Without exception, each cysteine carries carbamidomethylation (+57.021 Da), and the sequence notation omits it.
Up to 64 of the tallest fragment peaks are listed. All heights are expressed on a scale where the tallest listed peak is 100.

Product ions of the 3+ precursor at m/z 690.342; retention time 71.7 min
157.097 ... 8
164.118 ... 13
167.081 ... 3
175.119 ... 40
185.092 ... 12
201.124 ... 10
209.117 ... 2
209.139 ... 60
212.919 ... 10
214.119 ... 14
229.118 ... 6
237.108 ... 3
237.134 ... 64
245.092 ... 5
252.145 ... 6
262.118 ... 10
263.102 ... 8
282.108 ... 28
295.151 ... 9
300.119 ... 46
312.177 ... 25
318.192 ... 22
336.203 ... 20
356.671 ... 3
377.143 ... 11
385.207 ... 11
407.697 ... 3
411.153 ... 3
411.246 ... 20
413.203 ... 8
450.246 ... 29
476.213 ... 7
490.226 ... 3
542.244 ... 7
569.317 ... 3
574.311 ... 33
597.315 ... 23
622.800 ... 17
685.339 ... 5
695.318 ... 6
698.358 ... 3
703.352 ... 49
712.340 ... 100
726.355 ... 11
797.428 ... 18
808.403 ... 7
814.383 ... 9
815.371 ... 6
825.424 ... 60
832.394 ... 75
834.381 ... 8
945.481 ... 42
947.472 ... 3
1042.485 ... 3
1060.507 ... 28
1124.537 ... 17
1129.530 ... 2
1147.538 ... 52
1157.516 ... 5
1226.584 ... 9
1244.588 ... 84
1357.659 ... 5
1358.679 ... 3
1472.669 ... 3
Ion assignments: {"175.119": "y1", "312.177": "y2", "411.246": "y3", "574.311": "y4", "703.352": "y5", "832.394": "y6", "945.481": "y7", "1060.507": "y8", "1147.538": "y9", "1244.588": "y10", "622.800": "y10++", "237.134": "b2", "336.203": "b3", "450.246": "b4", "597.315": "b5", "712.340": "b6", "356.671": "b6++", "825.424": "b7", "1124.537": "b10", "295.151": "y2-NH3", "685.339": "y5-H2O", "814.383": "y6-H2O", "815.371": "y6-NH3", "407.697": "y6-H2O++", "1042.485": "y8-H2O", "1129.530": "y9-H2O", "1226.584": "y10-H2O", "318.192": "b3-H2O", "695.318": "b6-NH3", "808.403": "b7-NH3", "209.139": "a2", "569.317": "a5", "797.428": "a7", "157.097": "PS-CO internal", "167.081": "PS-H2O internal", "185.092": "PS internal", "201.124": "DL-CO internal", "214.119": "VN internal", "229.118": "DL internal", "262.118": "NF internal", "263.102": "FD internal", "282.108": "PSD-H2O internal", "300.119": "PSD internal", "377.143": "NFD internal", "413.203": "DLPS internal", "476.213": "VNFD internal", "490.226": "NFDL internal", "542.244": "PSDIE internal"}
Suggested sequence: HVVNFDLPSDIEEYVHR
Confidence in the match: 99%
Runners-up: none
PTMs: none
Formula: C93H137N25O29
Theoretical neutral mass: 2068.0014 Da
Intensity explained: 92%
Protein: RNA helicase (DPMN_135998, A0A9D4JDD9)
Residues: 638-654
Taxon: Dreissena polymorpha
Neutral mass: 2068.004 Da
Stretches of unproven order: H1-V2

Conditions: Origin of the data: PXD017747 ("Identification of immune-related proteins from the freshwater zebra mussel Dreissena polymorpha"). The sample under study is from Dreissena polymorpha. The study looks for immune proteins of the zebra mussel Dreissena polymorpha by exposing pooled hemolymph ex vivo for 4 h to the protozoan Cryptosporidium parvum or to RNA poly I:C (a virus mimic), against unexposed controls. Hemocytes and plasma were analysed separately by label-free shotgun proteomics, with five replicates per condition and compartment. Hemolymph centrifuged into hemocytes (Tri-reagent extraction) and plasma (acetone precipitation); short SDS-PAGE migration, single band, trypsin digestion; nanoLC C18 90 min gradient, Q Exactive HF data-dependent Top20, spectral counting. Proteins were proteolysed with trypsin. Mass spectrometer used: Q Exactive HF.